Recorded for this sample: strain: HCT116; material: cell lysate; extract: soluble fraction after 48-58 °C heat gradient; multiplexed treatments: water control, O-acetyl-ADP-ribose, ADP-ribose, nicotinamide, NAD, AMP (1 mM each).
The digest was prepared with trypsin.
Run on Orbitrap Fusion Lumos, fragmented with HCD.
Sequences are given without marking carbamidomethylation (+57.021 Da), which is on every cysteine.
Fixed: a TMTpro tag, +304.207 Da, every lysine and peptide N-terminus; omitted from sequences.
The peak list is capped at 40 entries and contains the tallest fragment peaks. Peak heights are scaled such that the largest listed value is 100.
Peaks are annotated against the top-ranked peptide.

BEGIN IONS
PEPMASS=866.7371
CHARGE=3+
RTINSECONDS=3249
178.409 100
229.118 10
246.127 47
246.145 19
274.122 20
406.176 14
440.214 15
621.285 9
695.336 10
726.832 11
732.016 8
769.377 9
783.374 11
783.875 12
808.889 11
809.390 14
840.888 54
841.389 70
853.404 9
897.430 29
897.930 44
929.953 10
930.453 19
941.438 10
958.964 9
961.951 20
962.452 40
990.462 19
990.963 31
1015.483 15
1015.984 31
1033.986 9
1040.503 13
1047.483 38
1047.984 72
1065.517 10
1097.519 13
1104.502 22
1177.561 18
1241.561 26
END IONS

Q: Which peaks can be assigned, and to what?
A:
246.145 → y2
406.176 → y3
695.336 → b3
941.438 → b5
1104.502 → b6
1241.561 → b7
621.285 → b7++
726.832 → b9++
783.374 → b10++
840.888 → b11++
897.430 → b12++
961.951 → b13++
990.462 → b14++
1047.483 → b15++
229.118 → y2-NH3
1040.503 → b6-CH4SO
1177.561 → b7-CH4SO
440.214 → int PNID
783.875 → b10++ iso1
841.389 → b11++ iso1
897.930 → b12++ iso1
962.452 → b13++ iso1
990.963 → b14++ iso1
1047.984 → b15++ iso1

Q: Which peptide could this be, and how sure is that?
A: CETM[Oxidation]VYHPNIDLEGNVCLN
Match confidence: confident, 99%

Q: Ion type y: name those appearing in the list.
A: y2 and y3.

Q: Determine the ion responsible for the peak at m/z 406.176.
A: m/z 406.176 represents y3, namely the last 3 residues (CLN), charge 1+.

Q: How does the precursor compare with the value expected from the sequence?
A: With a calculated m/z of 866.7368, the error comes to +0.4 ppm.